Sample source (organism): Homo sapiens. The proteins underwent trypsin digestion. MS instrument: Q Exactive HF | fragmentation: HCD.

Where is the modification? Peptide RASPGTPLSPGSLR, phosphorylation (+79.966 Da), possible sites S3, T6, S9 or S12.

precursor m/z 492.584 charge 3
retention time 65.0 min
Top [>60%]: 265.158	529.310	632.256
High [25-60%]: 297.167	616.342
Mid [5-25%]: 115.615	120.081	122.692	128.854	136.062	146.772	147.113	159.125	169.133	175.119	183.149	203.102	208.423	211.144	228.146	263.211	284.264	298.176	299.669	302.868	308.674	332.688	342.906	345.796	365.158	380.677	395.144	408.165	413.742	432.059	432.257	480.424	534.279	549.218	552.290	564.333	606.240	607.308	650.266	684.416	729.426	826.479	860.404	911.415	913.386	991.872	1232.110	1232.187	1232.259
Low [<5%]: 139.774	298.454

The fragment evidence, b3 at 395.144 and b5 at 549.218, agrees with S3 but not with T6. With the modification on S3 there is a fit to y8++ at 413.742, y6 at 616.342 and y8 at 826.479; with it on S9 there is not. S3 accounts for y5++ at 265.158, y5 at 529.310 and y6 at 616.342, which S12 cannot do. It sits on S3: RAS(+79.97)PGTPLSPGSLR.

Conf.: near certain
Explained peaks: {"y1": 175.12, "internal-PL-CO": 183.15, "internal-PL": 211.14, "b2": 228.15, "y5++": 265.16, "b3-H3PO4": 297.17, "internal-PLS": 298.18, "y6-H2O++": 299.67, "y6++": 308.67, "b7-H2O++": 365.16, "b3": 395.14, "y8++": 413.74, "y4": 432.26, "y5": 529.31, "b5": 549.22, "b6-H3PO4": 552.29, "y6": 616.34, "b6-H2O": 632.26, "b6": 650.27, "y7": 729.43, "y8": 826.48, "b8": 860.40}